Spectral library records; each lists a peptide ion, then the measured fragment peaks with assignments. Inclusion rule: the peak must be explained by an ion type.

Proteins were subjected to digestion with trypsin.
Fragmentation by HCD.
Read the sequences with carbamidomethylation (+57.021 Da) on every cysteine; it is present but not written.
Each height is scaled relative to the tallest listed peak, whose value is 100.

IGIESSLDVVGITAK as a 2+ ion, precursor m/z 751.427
1) 1388.7690 | 23 (y14)
2) 1218.6567 | 70 (y12)
3) 1200.6493 | 19 (y12-H2O)
4) 1089.6187 | 100 (y11)
5) 1002.5830 | 50 (y10)
6) 915.5528 | 37 (y9)
7) 802.4630 | 50 (y8)
8) 687.4425 | 25 (y7)
9) 588.3732 | 37 (y6)
10) 489.3036 | 56 (y5)
11) 432.2816 | 9 (y4)
12) 413.2372 | 14 (b4)
13) 403.1832 | 7 (int SSLD)
14) 387.1900 | 9 (int GIES)
15) 385.2455 | 8 (a4)
16) 319.1985 | 40 (y3)
17) 300.1545 | 18 (int GIE)
18) 284.1980 | 24 (b3)
19) 243.1346 | 25 (int IE)
20) 218.1507 | 9 (y2)
21) 215.1391 | 17 (int IT)
22) 201.1227 | 11 (y2-NH3)
23) 171.1130 | 45 (b2)
Probability: 0.99

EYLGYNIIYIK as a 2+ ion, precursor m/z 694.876
1) 1096.6387 | 22 (y9)
2) 983.5576 | 52 (y8)
3) 926.5361 | 13 (y7)
4) 835.3983 | 6 (b7-H2O)
5) 763.4739 | 20 (y6)
6) 649.4312 | 8 (y5)
7) 536.3448 | 19 (y4)
8) 504.2830 | 8 (int YNII)
9) 448.2197 | 19 (int LGYN)
10) 445.2094 | 9 (b4-H2O)
11) 423.2611 | 30 (y3)
12) 391.1969 | 6 (int YNI)
13) 390.2400 | 4 (int IIY)
14) 388.1866 | 13 (b3-H2O)
15) 341.2195 | 9 (int NII)
16) 335.1357 | 14 (int GYN)
17) 293.1136 | 34 (b2)
18) 278.1147 | 6 (int YN)
19) 277.1544 | 7 (int YL)
20) 275.1034 | 13 (b2-H2O)
21) 265.1187 | 100 (a2)
22) 260.1974 | 14 (y2)
23) 249.1604 | 13 (int YL-CO)
24) 228.1348 | 7 (int NI)
25) 200.1395 | 6 (int NI-CO)
26) 147.1129 | 25 (y1)
Probability: 0.99